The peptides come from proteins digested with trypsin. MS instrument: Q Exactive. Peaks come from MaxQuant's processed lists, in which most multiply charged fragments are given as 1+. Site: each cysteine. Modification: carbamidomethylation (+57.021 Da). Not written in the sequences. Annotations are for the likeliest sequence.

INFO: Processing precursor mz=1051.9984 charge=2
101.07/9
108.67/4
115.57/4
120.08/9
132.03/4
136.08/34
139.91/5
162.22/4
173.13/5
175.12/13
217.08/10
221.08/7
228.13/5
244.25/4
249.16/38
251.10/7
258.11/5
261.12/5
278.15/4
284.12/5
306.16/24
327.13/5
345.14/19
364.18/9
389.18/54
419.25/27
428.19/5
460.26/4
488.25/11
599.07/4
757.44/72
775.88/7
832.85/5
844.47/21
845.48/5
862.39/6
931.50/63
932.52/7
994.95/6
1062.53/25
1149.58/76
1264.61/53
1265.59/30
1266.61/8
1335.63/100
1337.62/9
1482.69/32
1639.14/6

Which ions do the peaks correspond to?
175.12: y1 +R; 306.16: y2 +M; 419.25: y3 +I; 757.44: y6 +PQI; 844.47: y7 +S; 931.50: y8 +S; 1062.53: y9 +M; 1149.58: y10 +S; 1264.61: y11 +D; 1335.63: y12 +A; 1482.69: y13 +F; 364.18: b3 +IYS; 249.16: a2; 217.08: internal SE; 251.10: internal YS; 258.11: internal EQ; 327.13: internal SEQ-H2O; 345.14: internal SEQ; 101.07: immonium Q; 120.08: immonium F; 136.08: immonium Y

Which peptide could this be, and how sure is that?
1. IYSEQFADSMSSPQIIMR: secure, 99%